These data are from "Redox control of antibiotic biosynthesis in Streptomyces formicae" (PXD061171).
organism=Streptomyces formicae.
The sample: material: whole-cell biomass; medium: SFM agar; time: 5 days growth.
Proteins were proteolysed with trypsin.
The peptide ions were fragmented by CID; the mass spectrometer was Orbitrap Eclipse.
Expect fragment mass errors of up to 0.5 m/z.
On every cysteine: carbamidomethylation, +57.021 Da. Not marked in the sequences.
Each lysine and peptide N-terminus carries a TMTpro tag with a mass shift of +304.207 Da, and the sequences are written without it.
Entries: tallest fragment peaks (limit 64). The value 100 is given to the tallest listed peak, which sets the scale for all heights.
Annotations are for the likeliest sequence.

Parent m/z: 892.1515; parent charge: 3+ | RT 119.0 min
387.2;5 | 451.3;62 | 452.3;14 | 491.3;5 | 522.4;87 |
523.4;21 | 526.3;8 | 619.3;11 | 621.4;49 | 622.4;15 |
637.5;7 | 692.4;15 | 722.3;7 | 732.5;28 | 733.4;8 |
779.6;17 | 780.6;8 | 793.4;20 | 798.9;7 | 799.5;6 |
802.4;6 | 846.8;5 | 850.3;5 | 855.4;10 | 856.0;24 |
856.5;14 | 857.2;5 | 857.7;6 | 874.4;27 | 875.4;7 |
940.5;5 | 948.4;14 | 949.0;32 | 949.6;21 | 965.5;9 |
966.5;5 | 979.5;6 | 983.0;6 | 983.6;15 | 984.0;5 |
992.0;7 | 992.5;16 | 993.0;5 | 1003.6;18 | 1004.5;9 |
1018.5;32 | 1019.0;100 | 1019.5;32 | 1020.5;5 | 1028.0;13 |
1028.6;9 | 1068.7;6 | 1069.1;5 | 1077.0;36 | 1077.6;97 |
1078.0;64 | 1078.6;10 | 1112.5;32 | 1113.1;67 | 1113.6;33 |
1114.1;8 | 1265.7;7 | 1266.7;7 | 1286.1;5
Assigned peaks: 451.3 (y1) | 522.4 (y2) | 621.4 (y3) | 692.4 (y4) | 779.6 (y5) | 965.5 (y7) | 1028.6 (y17++) | 1078.0 (y18++) | 619.3 (b3) | 732.5 (b4) | 1003.6 (b7) | 1265.7 (b9) | 798.9 (b12++) | 855.4 (b13++) | 949.0 (b15++) | 992.5 (b16++) | 1077.0 (b18++) | 1113.1 (b19++) | 983.0 (b16-H2O++) | 1018.5 (b17-H2O++) | 452.3 (y1 M+1) | 523.4 (y2 M+1) | 622.4 (y3 M+1) | 733.4 (b4 M+1) | 780.6 (y5 M+1) | 966.5 (y7 M+1) | 1004.5 (b7 M+1) | 1266.7 (b9 M+1)
Proposed sequence: SQVIGTIDFSDEIDASAVAK
Posterior probability: 99%
Theoretical neutral mass: 2673.4358 Da
Error: -1.2 ppm
Cleavages seen: 12 of 19
Protein: Phosphoserine aminotransferase (serC, A0A291QAX7)
Residues: 305-324
Order taken from the database: S1-Q2, G5-I7, D8-F9, S10-E12, D14-A15